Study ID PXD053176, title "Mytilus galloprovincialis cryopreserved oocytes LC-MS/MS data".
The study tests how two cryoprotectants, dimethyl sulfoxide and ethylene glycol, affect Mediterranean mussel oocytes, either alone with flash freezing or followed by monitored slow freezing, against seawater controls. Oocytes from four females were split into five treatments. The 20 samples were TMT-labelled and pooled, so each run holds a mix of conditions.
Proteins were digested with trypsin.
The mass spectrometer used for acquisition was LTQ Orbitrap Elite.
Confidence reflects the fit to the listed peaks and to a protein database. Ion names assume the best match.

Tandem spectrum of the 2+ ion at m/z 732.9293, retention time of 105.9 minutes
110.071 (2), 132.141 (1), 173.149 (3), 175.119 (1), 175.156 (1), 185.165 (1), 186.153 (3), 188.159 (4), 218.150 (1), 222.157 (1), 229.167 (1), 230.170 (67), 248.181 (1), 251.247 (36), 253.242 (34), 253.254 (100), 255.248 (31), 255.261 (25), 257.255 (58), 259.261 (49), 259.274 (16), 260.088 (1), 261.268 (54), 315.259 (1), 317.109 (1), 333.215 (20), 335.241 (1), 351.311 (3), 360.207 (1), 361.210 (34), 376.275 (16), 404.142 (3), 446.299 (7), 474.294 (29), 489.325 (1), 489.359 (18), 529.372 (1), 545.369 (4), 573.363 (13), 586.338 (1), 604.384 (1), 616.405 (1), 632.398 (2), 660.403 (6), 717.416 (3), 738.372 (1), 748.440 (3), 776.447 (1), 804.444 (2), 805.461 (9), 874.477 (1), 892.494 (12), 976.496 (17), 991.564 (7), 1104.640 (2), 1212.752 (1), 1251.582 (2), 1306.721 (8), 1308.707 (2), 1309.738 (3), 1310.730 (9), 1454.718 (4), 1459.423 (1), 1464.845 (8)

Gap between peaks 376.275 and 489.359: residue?
The separation is 113.084, consistent with leucine or isoleucine (L/I) at residue mass 113.084.

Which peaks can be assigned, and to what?
y1 376.275 | y2 489.359 | y3 604.384 | y5 748.440 | y6 805.461 | y7 892.494 | y8 991.564 | y9 1104.640 | b1 361.210 | b2 474.294 | b3 573.363 | b5 717.416 | b6 804.444 | b8 976.496 | y7-18 874.477 | a1 333.215 | a2 446.299 | a3 545.369 | p 1464.845 | int. SGD 260.088 | int. GSGD 317.109 | whole tag 230.170

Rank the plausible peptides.
1) (tmt)-MLVSGSGDIK(tmt)	99%